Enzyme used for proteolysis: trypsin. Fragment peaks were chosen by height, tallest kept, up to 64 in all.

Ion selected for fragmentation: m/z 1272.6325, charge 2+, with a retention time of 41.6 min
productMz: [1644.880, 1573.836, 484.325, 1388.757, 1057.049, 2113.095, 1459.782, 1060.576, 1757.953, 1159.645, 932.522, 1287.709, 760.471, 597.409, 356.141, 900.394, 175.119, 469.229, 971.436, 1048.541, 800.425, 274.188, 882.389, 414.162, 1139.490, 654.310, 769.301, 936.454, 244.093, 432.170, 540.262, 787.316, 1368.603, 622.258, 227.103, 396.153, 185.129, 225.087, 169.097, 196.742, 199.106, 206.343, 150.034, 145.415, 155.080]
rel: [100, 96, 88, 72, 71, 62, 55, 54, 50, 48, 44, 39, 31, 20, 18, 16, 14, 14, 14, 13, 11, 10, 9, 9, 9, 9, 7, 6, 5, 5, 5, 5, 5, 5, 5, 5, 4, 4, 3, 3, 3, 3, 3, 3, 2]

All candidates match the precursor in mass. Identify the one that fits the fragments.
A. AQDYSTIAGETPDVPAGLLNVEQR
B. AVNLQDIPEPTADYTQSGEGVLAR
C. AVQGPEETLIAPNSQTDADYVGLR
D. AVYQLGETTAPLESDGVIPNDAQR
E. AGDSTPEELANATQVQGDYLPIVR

E.

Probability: 0.99
Interpreted peaks: 1644.88 is y15, 1573.84 is y14, 484.33 is y4, 1388.76 is y12, 1057.05 is y19++, 2113.10 is y19, 1459.78 is y13, 1060.58 is y9, 1757.95 is y16, 1159.65 is y10, 932.52 is y8, 1287.71 is y11, 760.47 is y6, 597.41 is y5, 900.39 is b9, 175.12 is y1, 469.23 is int PEEL, 971.44 is b10, 1048.54 is y19-NH3++, 274.19 is y2, 882.39 is b9-H2O, 414.16 is b5-H2O, 1139.49 is b12-NH3, 654.31 is int PEELAN, 769.30 is b8-H2O, 244.09 is b3, 432.17 is b5, 787.32 is b8, 1368.60 is b14-NH3, 227.10 is int PE, 185.13 is int LA, 199.11 is int TP